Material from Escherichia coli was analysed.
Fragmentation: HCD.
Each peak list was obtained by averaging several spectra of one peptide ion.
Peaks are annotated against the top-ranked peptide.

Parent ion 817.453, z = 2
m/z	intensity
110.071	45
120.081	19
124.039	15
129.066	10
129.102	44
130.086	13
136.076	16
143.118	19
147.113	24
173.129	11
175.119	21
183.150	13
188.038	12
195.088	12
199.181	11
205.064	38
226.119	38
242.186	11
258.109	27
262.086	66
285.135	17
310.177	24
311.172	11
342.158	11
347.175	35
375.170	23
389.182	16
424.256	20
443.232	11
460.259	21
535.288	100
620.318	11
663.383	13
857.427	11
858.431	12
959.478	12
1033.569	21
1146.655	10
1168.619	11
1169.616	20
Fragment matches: 147.113 (y1) | 310.177 (y2) | 535.288 (y4) | 663.383 (y5) | 1033.569 (y9) | 1146.655 (y10) | 205.064 (b2) | 262.086 (b3) | 375.170 (b4) | 129.102 (y1-H2O) | 130.086 (y1-NH3) | 311.172 (b4-CH4SO) | 424.256 (b5-CH4SO) | 347.175 (a4) | 129.066 (GA internal) | 226.119 (PQ internal) | 242.186 (LK internal) | 258.109 (GAE internal) | 389.182 (PQY internal) | 136.076 (imm. Y)
Candidate: GM(+15.99)GLLIGAELKPQYK
Confidence in the match: high, 99%
PTMs: oxidation on M2 | Calculated monoisotopic mass: 1632.8909 Da | Bonds covered: 9 of 14 | Source protein: Acetylornithine/succinyldiaminopimelate aminotransferase (argD, P18335) | Organism: Escherichia coli